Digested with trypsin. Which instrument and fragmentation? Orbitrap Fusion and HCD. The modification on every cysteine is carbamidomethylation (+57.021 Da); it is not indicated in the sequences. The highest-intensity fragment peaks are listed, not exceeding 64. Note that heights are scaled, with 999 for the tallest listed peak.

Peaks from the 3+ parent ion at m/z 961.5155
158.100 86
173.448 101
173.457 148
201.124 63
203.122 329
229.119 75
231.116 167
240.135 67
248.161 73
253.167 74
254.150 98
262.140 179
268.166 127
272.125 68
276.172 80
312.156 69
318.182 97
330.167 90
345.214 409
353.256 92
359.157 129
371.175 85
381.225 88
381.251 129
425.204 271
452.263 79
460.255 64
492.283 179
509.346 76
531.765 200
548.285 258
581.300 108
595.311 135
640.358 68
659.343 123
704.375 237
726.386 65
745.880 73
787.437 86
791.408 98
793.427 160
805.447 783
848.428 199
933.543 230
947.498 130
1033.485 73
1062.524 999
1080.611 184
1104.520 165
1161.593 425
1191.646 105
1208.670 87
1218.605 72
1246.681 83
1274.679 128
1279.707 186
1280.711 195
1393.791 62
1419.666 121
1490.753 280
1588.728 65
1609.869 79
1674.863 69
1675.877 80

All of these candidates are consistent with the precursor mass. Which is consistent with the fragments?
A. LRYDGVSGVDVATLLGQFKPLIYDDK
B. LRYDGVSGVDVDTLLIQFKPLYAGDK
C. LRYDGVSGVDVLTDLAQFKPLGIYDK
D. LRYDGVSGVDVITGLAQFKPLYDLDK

It is C, LRYDGVSGVDVLTDLAQFKPLGIYDK.

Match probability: 99%
Assigned peaks: 201.124 [internal-DL-CO] | 229.119 [internal-DL] | 253.167 [b_2-NH3] | 262.140 [y_2] | 268.166 [internal-PLG] | 272.125 [internal-DGV] | 276.172 [internal-FK] | 312.156 [internal-LTD-H2O] | 330.167 [internal-LTD] | 359.157 [internal-DGVS] | 381.251 [internal-PLGI] | 425.204 [y_3] | 460.255 [internal-LAQF] | 531.765 [b_10(2+)] | 548.285 [b_4] | 581.300 [b_11(2+)] | 595.311 [y_5] | 640.358 [y_11(2+)] | 659.343 [internal-PLGIYD] | 704.375 [b_6] | 745.880 [b_14(2+)] | 787.437 [y_7-H2O] | 791.408 [b_7] | 805.447 [y_7] | 848.428 [b_8] | 933.543 [y_8] | 947.498 [b_9] | 1062.524 [b_10] | 1080.611 [y_9] | 1161.593 [b_11] | 1191.646 [y_10-NH3] | 1208.670 [y_10] | 1246.681 [a_12] | 1274.679 [b_12] | 1279.707 [y_11] | 1280.711 [y_11+i] | 1490.753 [b_14] | 1674.863 [b_16] | 1675.877 [b_16+i]
Probably mixed in: MVGTLSDIACFSFFPTK/2 at m/z 960.97, with 231.116 [b_2] | 248.161 [y_2] | 345.214 [y_3] | 492.283 [y_4] | 726.386 [y_6] | 1033.485 [y_8] | 1104.520 [y_9] | 1419.666 [y_12]